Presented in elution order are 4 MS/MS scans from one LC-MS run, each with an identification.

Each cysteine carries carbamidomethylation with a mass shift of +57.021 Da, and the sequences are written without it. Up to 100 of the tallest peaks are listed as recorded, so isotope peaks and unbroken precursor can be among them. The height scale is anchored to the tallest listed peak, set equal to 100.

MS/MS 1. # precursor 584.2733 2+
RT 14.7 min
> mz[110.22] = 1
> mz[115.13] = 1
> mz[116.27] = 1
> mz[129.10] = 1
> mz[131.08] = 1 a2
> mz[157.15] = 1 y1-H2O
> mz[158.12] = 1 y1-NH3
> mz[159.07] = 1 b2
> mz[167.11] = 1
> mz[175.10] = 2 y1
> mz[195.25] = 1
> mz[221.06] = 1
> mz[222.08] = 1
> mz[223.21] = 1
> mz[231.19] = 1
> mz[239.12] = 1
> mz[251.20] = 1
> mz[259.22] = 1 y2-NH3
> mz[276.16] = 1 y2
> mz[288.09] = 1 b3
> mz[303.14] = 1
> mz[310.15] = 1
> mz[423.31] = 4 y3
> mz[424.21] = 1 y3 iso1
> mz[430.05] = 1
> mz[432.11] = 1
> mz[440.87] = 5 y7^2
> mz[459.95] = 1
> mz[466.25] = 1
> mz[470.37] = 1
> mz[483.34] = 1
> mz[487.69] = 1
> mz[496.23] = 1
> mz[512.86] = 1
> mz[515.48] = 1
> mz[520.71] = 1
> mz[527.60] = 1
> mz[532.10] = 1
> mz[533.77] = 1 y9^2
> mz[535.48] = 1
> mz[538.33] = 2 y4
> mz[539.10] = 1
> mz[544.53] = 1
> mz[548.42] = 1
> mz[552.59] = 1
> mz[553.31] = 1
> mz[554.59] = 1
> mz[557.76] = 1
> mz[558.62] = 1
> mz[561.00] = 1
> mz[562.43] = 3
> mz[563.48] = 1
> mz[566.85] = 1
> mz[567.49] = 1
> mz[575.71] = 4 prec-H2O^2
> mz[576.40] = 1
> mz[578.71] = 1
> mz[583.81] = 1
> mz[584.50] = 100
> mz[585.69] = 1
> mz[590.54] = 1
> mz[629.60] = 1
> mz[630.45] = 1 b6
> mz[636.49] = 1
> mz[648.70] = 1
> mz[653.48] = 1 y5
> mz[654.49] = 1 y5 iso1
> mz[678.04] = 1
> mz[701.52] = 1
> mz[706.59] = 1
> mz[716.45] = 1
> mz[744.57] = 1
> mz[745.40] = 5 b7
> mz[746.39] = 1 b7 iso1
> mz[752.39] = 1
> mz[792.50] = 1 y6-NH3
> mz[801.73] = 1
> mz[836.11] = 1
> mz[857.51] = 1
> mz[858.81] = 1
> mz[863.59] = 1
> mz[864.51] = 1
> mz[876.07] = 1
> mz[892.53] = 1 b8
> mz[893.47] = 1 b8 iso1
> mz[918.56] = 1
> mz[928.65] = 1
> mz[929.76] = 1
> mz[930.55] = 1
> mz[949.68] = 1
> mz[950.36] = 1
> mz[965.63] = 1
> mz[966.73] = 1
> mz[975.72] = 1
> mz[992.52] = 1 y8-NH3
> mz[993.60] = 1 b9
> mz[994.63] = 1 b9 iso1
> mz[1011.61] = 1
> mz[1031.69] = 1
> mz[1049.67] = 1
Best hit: TGEARDDFTR
Confidence: confident
Other possibilities: n/a

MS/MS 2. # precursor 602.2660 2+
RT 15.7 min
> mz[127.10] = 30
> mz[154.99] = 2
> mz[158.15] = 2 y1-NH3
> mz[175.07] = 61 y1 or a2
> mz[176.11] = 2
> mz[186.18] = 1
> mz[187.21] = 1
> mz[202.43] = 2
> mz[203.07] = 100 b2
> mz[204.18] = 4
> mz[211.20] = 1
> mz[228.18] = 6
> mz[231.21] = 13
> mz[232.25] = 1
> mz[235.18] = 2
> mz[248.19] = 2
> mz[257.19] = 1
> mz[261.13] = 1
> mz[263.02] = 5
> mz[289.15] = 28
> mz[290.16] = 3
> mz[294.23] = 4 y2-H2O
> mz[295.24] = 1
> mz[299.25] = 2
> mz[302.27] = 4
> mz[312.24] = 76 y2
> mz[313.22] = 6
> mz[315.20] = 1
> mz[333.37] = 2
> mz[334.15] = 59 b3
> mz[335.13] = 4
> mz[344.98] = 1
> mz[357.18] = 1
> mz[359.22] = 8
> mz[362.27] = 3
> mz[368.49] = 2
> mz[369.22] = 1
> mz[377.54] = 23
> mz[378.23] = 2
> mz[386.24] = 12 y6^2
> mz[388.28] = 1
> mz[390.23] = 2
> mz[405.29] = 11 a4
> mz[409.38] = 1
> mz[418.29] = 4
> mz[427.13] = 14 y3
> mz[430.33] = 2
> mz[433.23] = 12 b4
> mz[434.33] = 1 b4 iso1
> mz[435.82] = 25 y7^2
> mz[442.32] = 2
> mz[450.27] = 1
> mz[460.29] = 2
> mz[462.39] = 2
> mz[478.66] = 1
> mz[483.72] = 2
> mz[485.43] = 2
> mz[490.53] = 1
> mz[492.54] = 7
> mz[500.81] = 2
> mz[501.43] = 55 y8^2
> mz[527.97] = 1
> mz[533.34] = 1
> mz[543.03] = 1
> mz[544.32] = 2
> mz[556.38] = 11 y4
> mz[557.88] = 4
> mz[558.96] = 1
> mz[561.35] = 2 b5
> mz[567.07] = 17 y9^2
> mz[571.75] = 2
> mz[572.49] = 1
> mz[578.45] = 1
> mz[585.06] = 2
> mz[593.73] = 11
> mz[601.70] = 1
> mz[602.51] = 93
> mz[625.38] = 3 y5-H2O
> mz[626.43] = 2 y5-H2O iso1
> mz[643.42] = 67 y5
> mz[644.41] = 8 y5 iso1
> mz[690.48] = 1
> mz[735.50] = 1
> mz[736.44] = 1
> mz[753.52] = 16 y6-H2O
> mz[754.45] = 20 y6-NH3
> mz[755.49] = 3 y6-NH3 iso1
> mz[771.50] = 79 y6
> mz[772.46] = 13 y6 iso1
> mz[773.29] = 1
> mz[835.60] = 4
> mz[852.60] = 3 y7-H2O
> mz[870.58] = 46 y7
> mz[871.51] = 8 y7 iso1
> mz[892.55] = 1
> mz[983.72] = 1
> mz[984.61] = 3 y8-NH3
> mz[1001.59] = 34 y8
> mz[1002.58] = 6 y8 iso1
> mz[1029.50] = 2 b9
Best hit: AMMVQSEDHR
Confidence: confident
Other possibilities: n/a

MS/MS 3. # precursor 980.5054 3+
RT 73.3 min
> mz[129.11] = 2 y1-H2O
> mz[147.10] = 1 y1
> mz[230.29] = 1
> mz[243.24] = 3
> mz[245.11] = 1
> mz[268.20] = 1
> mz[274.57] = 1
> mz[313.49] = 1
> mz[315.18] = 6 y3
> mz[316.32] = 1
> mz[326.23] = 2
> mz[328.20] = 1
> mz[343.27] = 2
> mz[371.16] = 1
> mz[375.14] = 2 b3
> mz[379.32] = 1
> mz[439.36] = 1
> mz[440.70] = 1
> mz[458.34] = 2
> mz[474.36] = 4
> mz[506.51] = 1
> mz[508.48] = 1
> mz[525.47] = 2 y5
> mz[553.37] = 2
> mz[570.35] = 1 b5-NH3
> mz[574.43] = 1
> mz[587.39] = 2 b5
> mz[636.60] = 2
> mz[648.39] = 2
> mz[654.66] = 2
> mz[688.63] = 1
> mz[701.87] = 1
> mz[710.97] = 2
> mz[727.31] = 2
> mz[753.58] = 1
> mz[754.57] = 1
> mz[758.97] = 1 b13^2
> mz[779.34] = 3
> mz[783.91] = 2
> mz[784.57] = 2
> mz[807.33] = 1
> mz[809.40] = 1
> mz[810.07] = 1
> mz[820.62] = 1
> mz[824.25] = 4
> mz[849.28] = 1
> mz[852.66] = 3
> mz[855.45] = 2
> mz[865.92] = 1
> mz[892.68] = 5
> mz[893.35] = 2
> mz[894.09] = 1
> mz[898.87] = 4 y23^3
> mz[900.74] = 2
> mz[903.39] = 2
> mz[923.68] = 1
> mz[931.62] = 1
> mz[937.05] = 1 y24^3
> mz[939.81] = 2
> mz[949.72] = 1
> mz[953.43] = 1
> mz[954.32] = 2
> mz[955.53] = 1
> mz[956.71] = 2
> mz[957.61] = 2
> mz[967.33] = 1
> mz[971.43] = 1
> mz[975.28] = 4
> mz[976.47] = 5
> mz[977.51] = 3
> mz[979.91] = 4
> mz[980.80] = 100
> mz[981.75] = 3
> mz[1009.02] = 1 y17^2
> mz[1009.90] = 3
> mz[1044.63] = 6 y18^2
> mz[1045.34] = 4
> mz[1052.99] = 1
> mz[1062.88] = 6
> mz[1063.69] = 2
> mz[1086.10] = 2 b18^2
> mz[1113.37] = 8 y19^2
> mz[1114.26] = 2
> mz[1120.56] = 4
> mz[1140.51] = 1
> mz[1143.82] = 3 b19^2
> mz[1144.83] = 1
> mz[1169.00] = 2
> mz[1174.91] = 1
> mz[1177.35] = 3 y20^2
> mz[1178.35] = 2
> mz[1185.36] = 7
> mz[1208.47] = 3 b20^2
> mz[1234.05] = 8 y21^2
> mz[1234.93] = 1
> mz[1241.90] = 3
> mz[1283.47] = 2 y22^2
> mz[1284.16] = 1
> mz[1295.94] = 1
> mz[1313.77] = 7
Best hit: MDQVLQHALVRQPEPIEWDEPLPAK
Confidence: confident
Other possibilities: n/a

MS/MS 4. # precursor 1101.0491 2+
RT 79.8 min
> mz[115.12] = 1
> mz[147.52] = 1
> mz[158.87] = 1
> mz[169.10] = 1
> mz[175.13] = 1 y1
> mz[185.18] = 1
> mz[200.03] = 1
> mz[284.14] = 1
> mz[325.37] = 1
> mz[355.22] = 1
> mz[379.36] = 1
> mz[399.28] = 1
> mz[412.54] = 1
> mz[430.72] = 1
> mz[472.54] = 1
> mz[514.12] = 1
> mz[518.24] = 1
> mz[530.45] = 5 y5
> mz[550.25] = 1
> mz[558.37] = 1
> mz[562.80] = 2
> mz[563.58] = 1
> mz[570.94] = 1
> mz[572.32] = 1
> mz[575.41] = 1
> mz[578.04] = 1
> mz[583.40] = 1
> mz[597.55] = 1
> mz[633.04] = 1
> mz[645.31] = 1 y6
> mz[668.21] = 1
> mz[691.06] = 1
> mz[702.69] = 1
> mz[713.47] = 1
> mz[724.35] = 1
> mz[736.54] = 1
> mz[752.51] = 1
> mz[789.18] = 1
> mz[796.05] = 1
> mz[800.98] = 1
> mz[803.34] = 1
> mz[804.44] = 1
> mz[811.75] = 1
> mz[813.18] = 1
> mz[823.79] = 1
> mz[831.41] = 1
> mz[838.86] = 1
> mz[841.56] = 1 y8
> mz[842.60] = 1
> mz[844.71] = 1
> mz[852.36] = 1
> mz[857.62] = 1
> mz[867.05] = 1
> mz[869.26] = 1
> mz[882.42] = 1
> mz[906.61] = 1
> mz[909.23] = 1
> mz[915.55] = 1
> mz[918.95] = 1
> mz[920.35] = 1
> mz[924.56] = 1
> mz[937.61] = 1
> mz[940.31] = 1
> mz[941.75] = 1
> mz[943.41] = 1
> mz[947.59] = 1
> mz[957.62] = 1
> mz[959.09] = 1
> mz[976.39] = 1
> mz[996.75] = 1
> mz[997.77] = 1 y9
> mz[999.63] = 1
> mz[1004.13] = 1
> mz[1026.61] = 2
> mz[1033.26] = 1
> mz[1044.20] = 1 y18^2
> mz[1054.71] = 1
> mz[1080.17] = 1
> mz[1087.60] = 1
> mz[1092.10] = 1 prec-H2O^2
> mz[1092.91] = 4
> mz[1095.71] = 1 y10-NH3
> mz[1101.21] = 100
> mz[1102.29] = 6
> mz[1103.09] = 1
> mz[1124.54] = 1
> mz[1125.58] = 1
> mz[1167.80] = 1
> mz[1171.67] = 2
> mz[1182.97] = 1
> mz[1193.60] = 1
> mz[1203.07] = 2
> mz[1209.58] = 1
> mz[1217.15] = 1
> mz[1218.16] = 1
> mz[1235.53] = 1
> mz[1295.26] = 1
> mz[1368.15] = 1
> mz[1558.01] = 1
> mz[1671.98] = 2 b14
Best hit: NTPQWFIAMDRPVDALGNR
Confidence: probable
Other possibilities: n/a

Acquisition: The sample material stems from Methylorubrum extorquens PA1. The sample: strain: PA1; material: bacterial cells. Digested with trypsin. Setup: Orbitrap Fusion, HCD. Fragment tolerance: 0.5 m/z.